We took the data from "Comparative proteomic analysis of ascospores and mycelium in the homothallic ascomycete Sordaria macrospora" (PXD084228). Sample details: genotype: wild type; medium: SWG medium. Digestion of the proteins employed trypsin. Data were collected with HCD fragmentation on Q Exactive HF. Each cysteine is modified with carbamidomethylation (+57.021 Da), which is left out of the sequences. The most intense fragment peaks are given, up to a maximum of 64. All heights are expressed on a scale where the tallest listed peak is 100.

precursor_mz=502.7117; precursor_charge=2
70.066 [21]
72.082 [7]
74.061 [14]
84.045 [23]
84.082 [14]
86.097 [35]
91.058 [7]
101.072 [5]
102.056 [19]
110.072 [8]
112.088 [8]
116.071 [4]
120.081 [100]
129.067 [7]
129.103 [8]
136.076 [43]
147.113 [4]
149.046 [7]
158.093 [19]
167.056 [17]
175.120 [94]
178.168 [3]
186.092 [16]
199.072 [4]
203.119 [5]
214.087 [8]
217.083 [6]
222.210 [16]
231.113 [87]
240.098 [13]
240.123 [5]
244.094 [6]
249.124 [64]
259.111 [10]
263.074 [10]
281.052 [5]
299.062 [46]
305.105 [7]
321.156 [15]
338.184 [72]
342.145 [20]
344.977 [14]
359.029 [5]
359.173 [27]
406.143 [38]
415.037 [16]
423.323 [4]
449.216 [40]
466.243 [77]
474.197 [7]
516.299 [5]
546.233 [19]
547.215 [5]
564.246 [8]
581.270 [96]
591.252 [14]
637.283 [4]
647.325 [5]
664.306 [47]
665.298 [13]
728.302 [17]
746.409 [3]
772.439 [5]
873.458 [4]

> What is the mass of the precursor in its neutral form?
The calculation (m/z − 1.00728) × 2 returns 1003.409 Da.

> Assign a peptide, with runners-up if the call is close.
EFM[+15.9949]DQYR (0.99)

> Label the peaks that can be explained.
84.05 [imm E-H2O]; 101.07 [imm Q]; 102.06 [a1]; 112.09 [imm R-NH3]; 120.08 [imm F]; 136.08 [imm Y]; 158.09 [y1-NH3]; 175.12 [y1]; 244.09 [internal-DQ]; 249.12 [a2]; 259.11 [b2-H2O]; 321.16 [y2-NH3]; 338.18 [y2]; 406.14 [b3-H2O]; 449.22 [y3-NH3]; 466.24 [y3]; 564.25 [y4-NH3]; 581.27 [y4]; 664.31 [y5-CH4SO]; 728.30 [y5]

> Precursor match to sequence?
The calculated m/z equals 502.7107; accordingly, the error equals +1.9 ppm.

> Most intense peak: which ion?
The ion imm F gives the peak at m/z 120.081; it corresponds to the immonium ion of phenylalanine.

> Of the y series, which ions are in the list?
y1, y2, y3, y4 and y5.